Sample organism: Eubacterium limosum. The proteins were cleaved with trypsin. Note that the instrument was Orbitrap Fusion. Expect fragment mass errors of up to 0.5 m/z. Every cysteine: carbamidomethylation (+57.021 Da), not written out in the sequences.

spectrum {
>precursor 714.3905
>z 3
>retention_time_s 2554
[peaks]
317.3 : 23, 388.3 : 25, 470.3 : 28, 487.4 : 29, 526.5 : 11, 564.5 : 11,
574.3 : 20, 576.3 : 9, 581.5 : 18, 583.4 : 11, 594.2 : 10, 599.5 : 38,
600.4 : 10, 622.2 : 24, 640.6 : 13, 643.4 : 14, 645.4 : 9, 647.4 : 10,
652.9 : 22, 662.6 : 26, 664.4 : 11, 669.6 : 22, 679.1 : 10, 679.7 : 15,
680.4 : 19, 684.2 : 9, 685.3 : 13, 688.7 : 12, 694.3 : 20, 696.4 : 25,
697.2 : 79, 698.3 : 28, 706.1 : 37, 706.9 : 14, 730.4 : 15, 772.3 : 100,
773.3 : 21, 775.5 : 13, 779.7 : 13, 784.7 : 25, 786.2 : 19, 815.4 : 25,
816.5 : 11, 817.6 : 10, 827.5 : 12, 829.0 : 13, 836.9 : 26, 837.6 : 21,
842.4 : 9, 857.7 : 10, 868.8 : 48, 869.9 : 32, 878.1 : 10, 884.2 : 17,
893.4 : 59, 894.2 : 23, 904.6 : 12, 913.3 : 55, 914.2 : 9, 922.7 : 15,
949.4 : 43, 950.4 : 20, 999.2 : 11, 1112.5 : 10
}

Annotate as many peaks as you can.
ion	m/z
y3 +AAR	317.3
y4 +A	388.3
y5 +V	487.4
y6 +S	574.3
y7 +A	645.4
y9 +GL	815.4
y17 2+	772.3
y19 2+ +IE	893.4
y20 2+ +I	949.4
y21 2+ +V	999.2
b5	470.3
b6 +E	599.5
b7 +P	696.4
b17 2+	784.7
b20 2+ +SVA	913.3
b19-H2O 2+	868.8
b6 isotope	600.4
y9 isotope	816.5

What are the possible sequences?
* GSVIIEPTSGNTGIGLASVAAAR - confident